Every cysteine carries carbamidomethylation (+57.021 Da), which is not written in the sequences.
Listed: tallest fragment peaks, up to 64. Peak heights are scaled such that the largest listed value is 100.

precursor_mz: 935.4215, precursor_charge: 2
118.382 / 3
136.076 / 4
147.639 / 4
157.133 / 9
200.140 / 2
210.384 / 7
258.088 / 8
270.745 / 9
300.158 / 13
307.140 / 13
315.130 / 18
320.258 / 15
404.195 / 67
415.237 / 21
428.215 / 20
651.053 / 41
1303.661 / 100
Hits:
  ALDQAEQFESSIM(+15.99)PCK, 90%
Mods: oxidation on M13; Calculated monoisotopic mass: 1868.8285 Da; Precursor error: -0.0 ppm; Explained intensity: 40%; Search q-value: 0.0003; Precursor neutral mass: 1868.828 Da
Peak labels: [(157.133, "a(2)"), (300.158, "b(3)"), (307.140, "y(2)"), (315.130, "int(DQA)"), (404.195, "y(3)"), (428.215, "b(4)")]

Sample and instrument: Taxonomy: Chlamydomonas reinhardtii. Sample details: material: cells, membrane-enriched pellet; treatment: control (UV-B blocked); time: 16 h; medium: High Salt Medium. Digestion protease: trypsin. Instrument of acquisition: Q Exactive HF.